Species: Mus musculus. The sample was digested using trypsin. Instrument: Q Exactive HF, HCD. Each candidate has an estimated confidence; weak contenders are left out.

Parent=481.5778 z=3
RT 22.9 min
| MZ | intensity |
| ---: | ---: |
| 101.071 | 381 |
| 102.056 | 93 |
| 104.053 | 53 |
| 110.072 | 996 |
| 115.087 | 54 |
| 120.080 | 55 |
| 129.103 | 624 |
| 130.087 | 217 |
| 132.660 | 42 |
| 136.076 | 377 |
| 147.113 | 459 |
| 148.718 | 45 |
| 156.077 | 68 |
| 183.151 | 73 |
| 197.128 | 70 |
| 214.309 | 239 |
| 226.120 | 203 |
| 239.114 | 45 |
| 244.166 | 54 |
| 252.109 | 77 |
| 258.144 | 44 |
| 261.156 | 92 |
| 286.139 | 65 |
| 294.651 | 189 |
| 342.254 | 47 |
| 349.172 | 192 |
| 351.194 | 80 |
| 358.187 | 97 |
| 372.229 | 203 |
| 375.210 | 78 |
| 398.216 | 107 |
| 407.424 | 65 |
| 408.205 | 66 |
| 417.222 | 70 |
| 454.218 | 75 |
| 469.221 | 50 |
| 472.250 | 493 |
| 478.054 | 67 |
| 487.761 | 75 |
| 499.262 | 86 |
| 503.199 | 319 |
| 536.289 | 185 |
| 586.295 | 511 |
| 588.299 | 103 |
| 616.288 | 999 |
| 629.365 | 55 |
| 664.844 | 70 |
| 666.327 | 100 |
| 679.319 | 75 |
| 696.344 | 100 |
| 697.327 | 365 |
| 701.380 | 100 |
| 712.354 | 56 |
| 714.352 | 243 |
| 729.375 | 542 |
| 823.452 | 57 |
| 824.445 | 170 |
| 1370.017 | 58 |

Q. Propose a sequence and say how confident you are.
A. {"NCRELLQSTHNK": "confident"}

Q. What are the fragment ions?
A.
616.29	b(5)
110.07	immonium H
129.10	y(1)-H2O
729.38	b(6)
586.30	y(5)
147.11	y(1)
101.07	immonium Q
697.33	y(6)-NH3
503.20	b(4)
714.35	y(6)
130.09	y(1)-NH3
398.22	y(3)
696.34	y(6)-H2O
701.38	a(6)
102.06	immonium E
261.16	y(2)
499.26	y(4)
252.11	b(4)^2
664.84	y(11)^2
239.11	internal-TH

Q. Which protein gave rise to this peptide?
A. Small ribosomal subunit protein mS29 (Dap3, Q9ER88), residues 157 to 168.